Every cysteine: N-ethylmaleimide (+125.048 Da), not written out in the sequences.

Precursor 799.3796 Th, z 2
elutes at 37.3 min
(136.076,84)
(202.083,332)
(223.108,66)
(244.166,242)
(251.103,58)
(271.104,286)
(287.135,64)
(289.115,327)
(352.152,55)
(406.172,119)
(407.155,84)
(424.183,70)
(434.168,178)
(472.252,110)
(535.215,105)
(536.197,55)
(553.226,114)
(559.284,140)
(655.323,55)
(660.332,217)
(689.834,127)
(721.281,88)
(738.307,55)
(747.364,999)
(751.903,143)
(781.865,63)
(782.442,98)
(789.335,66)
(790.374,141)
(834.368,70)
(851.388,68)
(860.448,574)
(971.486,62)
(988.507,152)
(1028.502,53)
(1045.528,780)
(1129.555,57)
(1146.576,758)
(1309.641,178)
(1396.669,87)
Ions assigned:
mz,ion
244.17,y2 +PK
472.25,y5 +GGN
559.28,y6 +S
660.33,y7 +T
747.36,y8 +S
860.45,y9 +I
988.51,y10 +Q
1045.53,y11 +G
1146.58,y12 +T
1309.64,y13 +Y
655.32,y13(2+)
1396.67,y14 +S
202.08,b2 +SN
289.12,b3 +S
553.23,b5 +YT
738.31,b7 +GQ
851.39,b8 +I
971.49,y10-NH3
1028.50,y11-NH3
1129.56,y12-NH3
689.83,y14-H2O(2+)
271.10,b3-H2O
434.17,b4-H2O
535.22,b5-H2O
536.20,b5-NH3
721.28,b7-NH3
834.37,b8-NH3
790.37,parent-H2O(2+)
223.11,SY-CO internal
251.10,SY internal
287.14,TGQ internal
352.15,SYT internal
136.08,Y immonium
Sequence: SNSYTGQISTSGGNPK
Reliability: 99%
Theoretical neutral mass: 1596.7380 Da
Precursor error: +4.2 ppm
Backbone bonds with an ion: 11 of 15
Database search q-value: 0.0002
Source protein: Ethanolamine kinase (eas, P54352)
Location: 7-22
Species: Drosophila melanogaster
Observed mass: 1596.745 Da

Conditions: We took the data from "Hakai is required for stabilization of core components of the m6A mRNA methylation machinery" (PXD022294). The material is from Drosophila melanogaster. Sample details: strain: S2R+; material: cells; silac mix: Hakai knockdown (heavy) vs lacZ control knockdown (light), forward. Peptides were produced with trypsin as the protease. Spectra from Q Exactive Plus, fragmentation method HCD.